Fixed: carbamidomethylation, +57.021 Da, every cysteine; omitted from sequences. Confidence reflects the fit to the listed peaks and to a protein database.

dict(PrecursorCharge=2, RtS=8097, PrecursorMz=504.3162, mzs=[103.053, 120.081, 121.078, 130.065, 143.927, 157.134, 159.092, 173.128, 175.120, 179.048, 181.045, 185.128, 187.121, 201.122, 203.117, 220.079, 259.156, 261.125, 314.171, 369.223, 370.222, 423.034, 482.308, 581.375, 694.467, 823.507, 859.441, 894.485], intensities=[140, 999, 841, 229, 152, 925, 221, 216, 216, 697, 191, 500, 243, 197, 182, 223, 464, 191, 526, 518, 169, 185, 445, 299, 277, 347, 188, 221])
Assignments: 175.120 y1 +R | 369.223 y3 +PP | 482.308 y4 +L | 581.375 y5 +V | 694.467 y6 +L | 823.507 y7 +E | 185.128 b2 +AI | 314.171 b3 +E | 157.134 a2
Sequences that fit: {"AIELVLPPR": "95%", "ALEVILPPR": "5%"}
More than one sequence is compatible with the scan.
Mods: none
Chemical formula: C47H82N12O12
Precursor error: +0.3 ppm
Intensity explained: 41%
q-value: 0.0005
Measured neutral mass: 1006.618 Da
Cleavage: one end was not made by the enzyme
Order not fixed by the main ion series: A1-I2

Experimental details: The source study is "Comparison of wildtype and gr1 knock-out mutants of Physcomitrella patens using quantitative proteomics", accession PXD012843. Organism(s): Physcomitrium patens. Recorded for this sample: material: protonema; treatment: low light; mixed genotypes: wild type background (plastid roGFP2 sensor line) and gr1 knockout. Digested with trypsin. Fragmentation by HCD; spectra measured on Q Exactive.